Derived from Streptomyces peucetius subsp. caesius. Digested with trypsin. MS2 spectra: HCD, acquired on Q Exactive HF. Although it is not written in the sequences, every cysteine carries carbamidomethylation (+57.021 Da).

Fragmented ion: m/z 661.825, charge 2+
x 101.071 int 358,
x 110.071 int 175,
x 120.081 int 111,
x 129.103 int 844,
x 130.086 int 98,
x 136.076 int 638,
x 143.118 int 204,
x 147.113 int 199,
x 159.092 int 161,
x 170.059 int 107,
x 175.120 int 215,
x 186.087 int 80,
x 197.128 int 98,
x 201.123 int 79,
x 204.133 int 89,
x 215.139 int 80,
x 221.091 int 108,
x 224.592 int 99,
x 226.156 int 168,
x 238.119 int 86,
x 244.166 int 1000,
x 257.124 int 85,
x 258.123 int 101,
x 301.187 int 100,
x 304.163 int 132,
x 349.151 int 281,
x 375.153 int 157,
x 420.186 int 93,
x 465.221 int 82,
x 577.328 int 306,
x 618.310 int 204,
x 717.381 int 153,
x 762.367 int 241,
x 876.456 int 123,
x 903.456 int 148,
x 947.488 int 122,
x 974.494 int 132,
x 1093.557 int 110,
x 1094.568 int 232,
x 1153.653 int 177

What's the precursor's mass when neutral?
1321.635 Da, from (m/z − 1.00728) × 2.

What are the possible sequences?
* YGQAWVTTGDPK 0.99

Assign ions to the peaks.
Q immonium 101.071, y_1-H2O 129.103, y_1-NH3 130.086, Y immonium 136.076, y_1 147.113, W immonium 159.092, GQ internal 186.087, VT internal 201.123, b_2 221.091, y_2-H2O 226.156, y_2 244.166, GQA internal 257.124, AW internal 258.123, b_3 349.151, TTGD internal 375.153, b_4 420.186, y_6 618.310, y_7 717.381, y_8 903.456, y_9 974.494

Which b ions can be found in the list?
b2, b3 and b4.

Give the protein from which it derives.
LLM class flavin-dependent oxidoreductase (OGH68_18330, A0ABY6IBB3), residues 185 to 196.

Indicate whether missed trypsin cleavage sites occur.
Missed cleavages: none.